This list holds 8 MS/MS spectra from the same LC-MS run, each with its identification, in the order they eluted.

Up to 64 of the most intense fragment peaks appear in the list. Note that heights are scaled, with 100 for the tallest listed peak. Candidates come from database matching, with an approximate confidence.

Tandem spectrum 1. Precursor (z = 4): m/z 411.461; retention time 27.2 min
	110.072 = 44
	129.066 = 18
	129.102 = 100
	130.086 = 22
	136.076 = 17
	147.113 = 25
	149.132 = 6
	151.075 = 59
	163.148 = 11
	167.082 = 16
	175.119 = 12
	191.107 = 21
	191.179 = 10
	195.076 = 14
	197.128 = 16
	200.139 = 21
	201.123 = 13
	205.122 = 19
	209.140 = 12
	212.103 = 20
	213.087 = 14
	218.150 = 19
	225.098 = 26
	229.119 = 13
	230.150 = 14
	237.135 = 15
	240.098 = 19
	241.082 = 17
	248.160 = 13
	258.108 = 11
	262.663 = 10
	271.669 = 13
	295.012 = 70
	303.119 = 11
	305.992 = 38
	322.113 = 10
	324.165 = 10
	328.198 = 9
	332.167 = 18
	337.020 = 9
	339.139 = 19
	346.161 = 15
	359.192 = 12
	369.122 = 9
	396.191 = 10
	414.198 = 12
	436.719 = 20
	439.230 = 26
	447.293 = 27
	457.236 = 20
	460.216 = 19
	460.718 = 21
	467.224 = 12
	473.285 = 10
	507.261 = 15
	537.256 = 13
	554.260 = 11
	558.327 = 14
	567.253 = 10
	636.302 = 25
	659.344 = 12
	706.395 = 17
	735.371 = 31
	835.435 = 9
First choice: AKQEINSHVEMQTK
Reliability: very strong
Calculated monoisotopic mass: 1641.8145 Da; Protein: Thyroxine-binding globulin (SERPINA7, P05543)
Explained peaks: 110.07 imm H | 129.10 y1-18 | 130.09 y1-17 | 147.11 y1 | 200.14 b2 | 230.15 y2-18 | 248.16 y2 | 324.17 internal SHV | 328.20 b3 | 339.14 internal NSH | 359.19 y3-17 | 436.72 y7^2+ | 439.23 b4-18 | 457.24 b4 | 507.26 y4 | 537.26 y9^2+ | 636.30 y5 | 735.37 y6

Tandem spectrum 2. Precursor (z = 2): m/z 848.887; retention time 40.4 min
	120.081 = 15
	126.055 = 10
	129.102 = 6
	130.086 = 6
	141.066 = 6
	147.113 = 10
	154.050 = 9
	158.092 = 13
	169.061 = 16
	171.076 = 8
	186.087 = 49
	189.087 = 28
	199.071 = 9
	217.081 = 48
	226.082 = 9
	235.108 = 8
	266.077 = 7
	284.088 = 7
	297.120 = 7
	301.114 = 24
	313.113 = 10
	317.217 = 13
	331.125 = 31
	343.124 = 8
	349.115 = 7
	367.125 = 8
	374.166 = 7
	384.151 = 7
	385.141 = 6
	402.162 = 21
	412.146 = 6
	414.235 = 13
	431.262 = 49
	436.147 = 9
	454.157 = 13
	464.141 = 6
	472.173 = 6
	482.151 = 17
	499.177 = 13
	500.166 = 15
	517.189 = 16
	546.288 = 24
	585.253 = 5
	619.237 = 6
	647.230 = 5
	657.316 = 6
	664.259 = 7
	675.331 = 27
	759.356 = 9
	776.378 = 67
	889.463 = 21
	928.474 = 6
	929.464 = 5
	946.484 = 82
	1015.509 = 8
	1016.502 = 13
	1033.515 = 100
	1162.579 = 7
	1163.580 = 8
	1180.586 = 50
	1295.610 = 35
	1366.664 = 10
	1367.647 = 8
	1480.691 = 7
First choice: SENADFSGLTEDNGLK
Reliability: very strong
Calculated monoisotopic mass: 1695.7588 Da; Protein: Thyroxine-binding globulin (SERPINA7, P05543)
Explained peaks: 120.08 imm F | 129.10 y1-18 | 130.09 y1-17 | 147.11 y1 | 158.09 internal NA-28 | 186.09 internal NA | 189.09 a2 | 199.07 b2-18 | 217.08 b2 | 235.11 internal FS | 301.11 internal NAD | 313.11 b3-18 | 317.22 y3 | 331.13 b3 | 374.17 a4 | 384.15 b4-18 | 402.16 b4 | 414.24 y4-17 | 431.26 y4 | 499.18 b5-18 | 500.17 b5-17 | 517.19 b5 | 546.29 y5 | 647.23 b6-17 | 657.32 y6-18 | 664.26 b6 | 675.33 y6 | 759.36 y7-17 | 776.38 y7 | 889.46 y8 | 928.47 y9-18 | 929.46 y9-17 | 946.48 y9 | 1015.51 y10-18 | 1033.52 y10 | 1162.58 y11-18 | 1163.58 y11-18 isotope | 1180.59 y11 | 1295.61 y12 | 1480.69 y14

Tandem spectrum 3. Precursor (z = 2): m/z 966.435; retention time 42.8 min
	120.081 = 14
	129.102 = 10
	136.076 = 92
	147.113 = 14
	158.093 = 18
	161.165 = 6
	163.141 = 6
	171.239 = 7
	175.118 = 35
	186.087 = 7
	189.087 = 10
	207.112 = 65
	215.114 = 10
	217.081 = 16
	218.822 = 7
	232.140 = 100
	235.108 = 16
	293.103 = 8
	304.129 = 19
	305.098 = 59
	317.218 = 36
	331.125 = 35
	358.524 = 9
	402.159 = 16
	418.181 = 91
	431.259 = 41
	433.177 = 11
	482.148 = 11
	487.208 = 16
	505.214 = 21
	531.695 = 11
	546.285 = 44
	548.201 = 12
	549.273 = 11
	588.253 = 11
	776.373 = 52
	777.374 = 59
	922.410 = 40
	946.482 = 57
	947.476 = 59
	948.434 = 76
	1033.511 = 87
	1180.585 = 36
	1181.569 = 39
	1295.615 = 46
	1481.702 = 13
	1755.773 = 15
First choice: AYSENADFSGLTEDNGLK at M+1
Reliability: strong
Calculated monoisotopic mass: 1929.8592 Da; Protein: Thyroxine-binding globulin (SERPINA7, P05543)
Explained peaks: 120.08 imm F | 129.10 y1-18 | 136.08 imm Y | 147.11 y1 | 158.09 internal NA-28 | 186.09 internal NA | 189.09 internal SE-28 | 207.11 a2 | 217.08 internal SE | 235.11 b2 | 304.13 b3-18 | 317.22 y3 | 331.13 internal SEN | 402.16 internal SENA | 431.26 y4 | 433.18 b4-18 | 546.29 y5 | 548.20 b5-17 | 776.37 y7 | 777.37 y7 isotope | 946.48 y9 | 1033.51 y10 | 1180.59 y11 | 1295.62 y12

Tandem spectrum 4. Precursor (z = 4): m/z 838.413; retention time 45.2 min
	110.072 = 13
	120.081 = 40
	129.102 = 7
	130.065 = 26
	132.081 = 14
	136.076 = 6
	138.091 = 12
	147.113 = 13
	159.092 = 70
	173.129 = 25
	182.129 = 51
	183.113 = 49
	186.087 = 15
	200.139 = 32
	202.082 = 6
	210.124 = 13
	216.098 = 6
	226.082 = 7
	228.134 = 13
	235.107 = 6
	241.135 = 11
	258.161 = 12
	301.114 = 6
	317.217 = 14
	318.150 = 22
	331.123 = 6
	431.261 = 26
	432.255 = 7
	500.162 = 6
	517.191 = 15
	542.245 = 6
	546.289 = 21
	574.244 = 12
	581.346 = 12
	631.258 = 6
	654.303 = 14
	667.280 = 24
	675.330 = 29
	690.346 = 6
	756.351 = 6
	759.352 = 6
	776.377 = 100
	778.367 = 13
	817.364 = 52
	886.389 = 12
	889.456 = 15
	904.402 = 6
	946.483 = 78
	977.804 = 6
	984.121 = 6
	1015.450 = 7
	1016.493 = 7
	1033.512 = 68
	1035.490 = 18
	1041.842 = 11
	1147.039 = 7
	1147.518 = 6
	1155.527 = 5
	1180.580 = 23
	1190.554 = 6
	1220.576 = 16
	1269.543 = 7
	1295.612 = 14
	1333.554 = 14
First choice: (ac)-DLGATLLKMGIQHAYSENADFSGLTEDNGLK
Reliability: strong
Calculated monoisotopic mass: 3349.6136 Da; Protein: Thyroxine-binding globulin (SERPINA7, P05543)
Explained peaks: 110.07 imm H | 120.08 imm F | 129.10 y1-18 | 136.08 imm Y | 147.11 y1 | 301.11 internal NAD | 317.22 y3 | 331.12 internal SEN | 431.26 y4 | 546.29 y5 | 675.33 y6 | 759.35 y7-17 | 776.38 y7 | 889.46 y8 | 946.48 y9 | 1016.49 y10-17 | 1033.51 y10 | 1180.58 y11 | 1295.61 y12

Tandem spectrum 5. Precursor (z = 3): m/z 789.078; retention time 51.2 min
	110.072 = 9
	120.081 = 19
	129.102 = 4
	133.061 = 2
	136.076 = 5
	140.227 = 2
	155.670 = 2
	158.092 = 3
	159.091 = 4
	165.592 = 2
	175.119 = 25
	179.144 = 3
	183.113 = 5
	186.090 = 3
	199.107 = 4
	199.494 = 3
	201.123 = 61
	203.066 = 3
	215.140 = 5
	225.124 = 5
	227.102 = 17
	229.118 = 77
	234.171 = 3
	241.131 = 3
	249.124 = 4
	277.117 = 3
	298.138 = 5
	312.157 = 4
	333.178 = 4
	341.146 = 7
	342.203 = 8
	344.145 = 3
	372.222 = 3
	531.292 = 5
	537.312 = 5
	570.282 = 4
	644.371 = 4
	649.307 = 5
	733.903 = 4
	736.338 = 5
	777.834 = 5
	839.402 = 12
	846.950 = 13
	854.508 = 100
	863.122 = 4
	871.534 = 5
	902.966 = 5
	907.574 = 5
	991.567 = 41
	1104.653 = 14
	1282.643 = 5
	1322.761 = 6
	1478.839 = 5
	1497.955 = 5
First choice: VELSDQPENTFLHPIIQIDR at M+1
Reliability: strong
Calculated monoisotopic mass: 2363.2121 Da; Protein: Thyroxine-binding globulin (SERPINA7, P05543)
Explained peaks: 110.07 imm H | 120.08 imm F | 158.09 y1-17 | 175.12 y1 | 199.11 internal PE-28 | 201.12 a2 | 203.07 internal SD | 227.10 internal PE | 229.12 b2 | 249.12 internal TF | 341.15 internal DQP | 342.20 b3 | 531.29 y4 | 644.37 y5 | 733.90 y12^2+ | 846.95 y14^2+ | 854.51 y7 | 991.57 y8 | 1104.65 y9

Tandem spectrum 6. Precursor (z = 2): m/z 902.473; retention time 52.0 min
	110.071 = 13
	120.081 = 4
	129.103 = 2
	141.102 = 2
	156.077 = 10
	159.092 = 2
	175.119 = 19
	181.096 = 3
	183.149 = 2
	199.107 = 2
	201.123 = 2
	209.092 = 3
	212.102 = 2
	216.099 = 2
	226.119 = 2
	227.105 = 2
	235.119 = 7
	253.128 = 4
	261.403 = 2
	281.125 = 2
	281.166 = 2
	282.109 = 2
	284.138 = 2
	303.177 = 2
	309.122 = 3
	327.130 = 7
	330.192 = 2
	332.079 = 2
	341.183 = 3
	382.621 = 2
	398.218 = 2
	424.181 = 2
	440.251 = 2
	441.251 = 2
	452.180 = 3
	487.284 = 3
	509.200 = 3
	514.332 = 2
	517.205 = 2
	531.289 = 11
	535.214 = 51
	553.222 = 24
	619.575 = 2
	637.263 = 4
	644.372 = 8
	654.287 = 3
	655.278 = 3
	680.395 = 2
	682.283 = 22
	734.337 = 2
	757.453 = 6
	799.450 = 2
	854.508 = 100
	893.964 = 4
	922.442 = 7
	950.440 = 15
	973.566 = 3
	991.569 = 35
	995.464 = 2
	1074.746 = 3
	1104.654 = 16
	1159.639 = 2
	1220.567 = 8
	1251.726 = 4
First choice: (pyro)-QPENTFLHPIIQIDR
Reliability: very strong
Calculated monoisotopic mass: 1802.9315 Da; Protein: Thyroxine-binding globulin (SERPINA7, P05543)
Explained peaks: 110.07 imm H | 120.08 imm F | 175.12 y1 | 181.10 a2 | 199.11 internal PE-28 | 209.09 b2 | 216.10 internal NT | 227.11 internal PE | 235.12 internal HP | 398.22 internal FLH | 424.18 a4 | 452.18 b4 | 487.28 y8-18^2+ | 531.29 y4 | 535.21 b5-18 | 553.22 b5 | 644.37 y5 | 680.40 internal PIIQID | 682.28 b6-18 | 757.45 y6 | 854.51 y7 | 893.96 p-17^2+ | 922.44 a8 | 950.44 b8 | 973.57 y8-18 | 991.57 y8 | 1104.65 y9 | 1251.73 y10

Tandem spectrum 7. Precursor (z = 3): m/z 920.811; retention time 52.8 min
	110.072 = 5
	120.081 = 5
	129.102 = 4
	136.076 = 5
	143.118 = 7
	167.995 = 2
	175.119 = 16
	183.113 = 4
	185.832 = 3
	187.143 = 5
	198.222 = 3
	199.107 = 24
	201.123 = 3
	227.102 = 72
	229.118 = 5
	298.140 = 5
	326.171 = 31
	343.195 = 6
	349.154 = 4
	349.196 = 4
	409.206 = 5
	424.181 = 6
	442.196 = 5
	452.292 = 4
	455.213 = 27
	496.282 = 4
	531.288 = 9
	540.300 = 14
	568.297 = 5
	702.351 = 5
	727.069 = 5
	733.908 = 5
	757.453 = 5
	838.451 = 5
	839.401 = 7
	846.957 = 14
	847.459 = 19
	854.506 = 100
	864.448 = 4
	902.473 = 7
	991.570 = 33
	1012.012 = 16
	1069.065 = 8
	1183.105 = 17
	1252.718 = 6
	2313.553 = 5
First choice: AVPEVELSDQPENTFLHPIIQIDR
Reliability: strong
Calculated monoisotopic mass: 2759.4130 Da; Protein: Thyroxine-binding globulin (SERPINA7, P05543)
Explained peaks: 110.07 imm H | 120.08 imm F | 143.12 a2 | 175.12 y1 | 183.11 internal LS-18 | 199.11 internal PE-28 | 201.12 internal LS | 227.10 internal PE | 229.12 internal EV | 326.17 internal VPE | 455.21 internal PEVE | 496.28 b5 | 531.29 y4 | 568.30 internal PEVEL | 733.91 y12^2+ | 757.45 y6 | 838.45 y14-17^2+ | 846.96 y14^2+ | 847.46 y14^2+ isotope | 854.51 y7 | 902.47 y15-17^2+ | 991.57 y8 | 1012.01 y17^2+

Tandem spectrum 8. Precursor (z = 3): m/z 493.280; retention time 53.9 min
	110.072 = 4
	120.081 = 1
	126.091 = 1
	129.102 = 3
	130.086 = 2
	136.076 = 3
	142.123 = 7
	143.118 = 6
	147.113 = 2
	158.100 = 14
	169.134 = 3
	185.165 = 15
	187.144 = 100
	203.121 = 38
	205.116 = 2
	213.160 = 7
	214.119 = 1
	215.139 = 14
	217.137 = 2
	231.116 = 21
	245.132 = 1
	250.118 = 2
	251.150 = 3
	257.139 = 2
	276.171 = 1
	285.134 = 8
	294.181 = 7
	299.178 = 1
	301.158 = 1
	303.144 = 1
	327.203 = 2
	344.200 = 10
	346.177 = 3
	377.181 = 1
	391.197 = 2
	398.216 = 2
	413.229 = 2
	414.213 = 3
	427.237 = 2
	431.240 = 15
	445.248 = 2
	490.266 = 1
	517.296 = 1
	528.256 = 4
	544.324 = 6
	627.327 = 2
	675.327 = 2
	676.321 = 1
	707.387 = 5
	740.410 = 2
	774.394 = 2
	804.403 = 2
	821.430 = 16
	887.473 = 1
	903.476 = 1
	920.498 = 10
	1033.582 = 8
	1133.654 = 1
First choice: TIMVLVNYIHFK
Reliability: very strong
Calculated monoisotopic mass: 1476.8163 Da; Protein: Thyroxine-binding globulin (SERPINA7, P05543)
Explained peaks: 110.07 imm H | 120.08 imm F | 129.10 y1-18 | 130.09 y1-17 | 136.08 imm Y | 147.11 y1 | 185.17 internal VL-28 | 187.14 a2 | 203.12 internal MV-28 | 213.16 internal VL | 214.12 internal VN | 215.14 b2 | 217.14 internal IM-28 | 231.12 internal MV | 245.13 internal IM | 251.15 internal IH | 257.14 internal HF-28 | 276.17 y2-18 | 285.13 internal HF | 294.18 y2 | 327.20 internal LVN | 344.20 internal IMV | 346.18 b3 | 377.18 internal VNY | 391.20 internal NYI | 398.22 internal IHF | 413.23 y3-18 | 414.21 y3-17 | 427.24 b4-18 | 431.24 y3 | 445.25 b4 | 490.27 internal LVNY | 517.30 y8^2+ | 528.26 internal NYIH | 544.32 y4 | 707.39 y5 | 804.40 y6-17 | 821.43 y6 | 903.48 y7-17 | 920.50 y7 | 1033.58 y8

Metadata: Taxon: Homo sapiens. Frag. method: HCD.